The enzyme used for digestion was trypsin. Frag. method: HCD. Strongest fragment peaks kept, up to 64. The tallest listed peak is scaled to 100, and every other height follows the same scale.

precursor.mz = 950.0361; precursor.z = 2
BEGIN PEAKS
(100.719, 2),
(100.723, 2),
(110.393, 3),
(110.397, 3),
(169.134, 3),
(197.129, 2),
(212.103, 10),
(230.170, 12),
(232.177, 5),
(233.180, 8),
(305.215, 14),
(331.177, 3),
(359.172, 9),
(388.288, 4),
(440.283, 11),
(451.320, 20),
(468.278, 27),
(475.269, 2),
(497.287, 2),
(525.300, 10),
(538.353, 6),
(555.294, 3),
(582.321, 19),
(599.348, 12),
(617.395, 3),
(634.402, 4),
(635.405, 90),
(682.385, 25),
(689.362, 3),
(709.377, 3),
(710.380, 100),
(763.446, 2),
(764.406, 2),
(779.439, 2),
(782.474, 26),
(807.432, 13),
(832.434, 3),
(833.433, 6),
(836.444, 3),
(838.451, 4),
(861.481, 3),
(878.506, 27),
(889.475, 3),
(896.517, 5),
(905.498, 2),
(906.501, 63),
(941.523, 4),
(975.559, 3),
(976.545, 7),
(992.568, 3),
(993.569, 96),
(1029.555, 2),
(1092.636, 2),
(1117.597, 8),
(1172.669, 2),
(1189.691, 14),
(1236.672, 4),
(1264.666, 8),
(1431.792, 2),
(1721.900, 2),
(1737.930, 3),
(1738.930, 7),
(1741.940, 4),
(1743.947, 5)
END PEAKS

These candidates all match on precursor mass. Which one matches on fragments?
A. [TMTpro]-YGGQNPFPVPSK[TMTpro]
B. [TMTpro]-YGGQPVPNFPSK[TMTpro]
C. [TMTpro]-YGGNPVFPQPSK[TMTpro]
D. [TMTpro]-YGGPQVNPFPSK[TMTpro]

Which one? B, [TMTpro]-YGGQPVPNFPSK[TMTpro]. Matched b and y ions by option: 10 for A, 18 for B, 8 for C and 15 for D.

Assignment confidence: very strong, 99%
Peak identities:
- internal-PV-CO, 169.13
- internal-PV, 197.13
- internal-PN, 212.10
- whole tag, 305.22
- internal-PNF, 359.17
- a(1), 440.28
- y(1), 451.32
- b(1), 468.28
- y(6) 2+, 497.29
- b(2), 525.30
- y(2), 538.35
- internal-PVPNF, 555.29
- b(3), 582.32
- y(3)-H2O, 617.40
- y(3), 635.41
- a(4), 682.39
- b(4), 710.38
- a(5), 779.44
- y(4), 782.47
- b(5), 807.43
- y(5)-H2O, 878.51
- b(6)-NH3, 889.48
- y(5), 896.52
- b(6), 906.50
- precursor-NH3 2+, 941.52
- y(6)-H2O, 975.56
- y(6)-NH3, 976.55
- y(6), 993.57
- y(7), 1092.64
- b(8), 1117.60
- y(8)-NH3, 1172.67
- y(8), 1189.69
- a(9), 1236.67
- b(9), 1264.67
- y(11), 1431.79